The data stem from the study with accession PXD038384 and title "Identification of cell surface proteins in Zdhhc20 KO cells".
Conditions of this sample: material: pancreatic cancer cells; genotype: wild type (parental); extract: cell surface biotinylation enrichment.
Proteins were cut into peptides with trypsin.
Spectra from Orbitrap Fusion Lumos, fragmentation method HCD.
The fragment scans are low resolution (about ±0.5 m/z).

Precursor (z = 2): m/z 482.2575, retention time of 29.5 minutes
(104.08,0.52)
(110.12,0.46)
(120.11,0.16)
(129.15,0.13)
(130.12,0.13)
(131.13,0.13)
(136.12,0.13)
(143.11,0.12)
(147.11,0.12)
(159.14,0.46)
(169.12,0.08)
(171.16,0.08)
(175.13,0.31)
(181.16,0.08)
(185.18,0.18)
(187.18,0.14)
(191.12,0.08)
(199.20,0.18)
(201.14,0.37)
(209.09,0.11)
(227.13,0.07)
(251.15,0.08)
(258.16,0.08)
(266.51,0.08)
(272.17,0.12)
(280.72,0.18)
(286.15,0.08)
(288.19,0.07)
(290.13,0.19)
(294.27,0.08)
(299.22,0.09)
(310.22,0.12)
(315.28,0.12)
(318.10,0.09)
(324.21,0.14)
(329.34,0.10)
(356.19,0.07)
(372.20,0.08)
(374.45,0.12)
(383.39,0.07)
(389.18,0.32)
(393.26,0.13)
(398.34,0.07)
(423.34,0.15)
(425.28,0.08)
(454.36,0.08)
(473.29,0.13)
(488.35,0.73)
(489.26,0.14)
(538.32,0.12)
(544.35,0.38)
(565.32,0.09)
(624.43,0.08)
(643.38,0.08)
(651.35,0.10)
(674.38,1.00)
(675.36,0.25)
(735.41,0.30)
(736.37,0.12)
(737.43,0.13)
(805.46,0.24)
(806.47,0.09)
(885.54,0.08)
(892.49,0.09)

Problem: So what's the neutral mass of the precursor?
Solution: Mass (neutral) 962.500 Da, computed as (m/z − 1.00728) × 2.

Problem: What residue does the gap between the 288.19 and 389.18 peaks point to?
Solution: They sit 100.99 apart, and that matches threonine (T) (residue mass 101.05).

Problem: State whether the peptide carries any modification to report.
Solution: Modifications to report: none.

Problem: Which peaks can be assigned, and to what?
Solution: y1 +R (175.13) | y2 +I (288.19) | y3 +T (389.18) | y4 +V (488.35) | y5 +W (674.38) | y6 +M (805.46) | y7 +S (892.49) | b3 +ASM (290.13) | y3-NH3 (372.20) | b3-H2O (272.17) | a2 (131.13) | precursor-H2O++ (473.29) | Imm-M (104.08) | Imm-W (159.14) | y4 M+1 (489.26) | y5 M+1 (675.36) | y6 M+1 (806.47)

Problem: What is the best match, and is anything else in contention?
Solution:
1. ASMWVTIR	confident, 99%

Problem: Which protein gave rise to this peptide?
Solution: Cadherin-related family member 2 (Cdhr2, E9Q7P9), residues 335 to 342.

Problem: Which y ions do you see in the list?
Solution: y1, y2, y3, y4, y5, y6 and y7.

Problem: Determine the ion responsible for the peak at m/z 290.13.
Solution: The signal at m/z 290.13 corresponds to b3, namely the first 3 residues (ASM), charge 1+.

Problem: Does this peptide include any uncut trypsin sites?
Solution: No, none.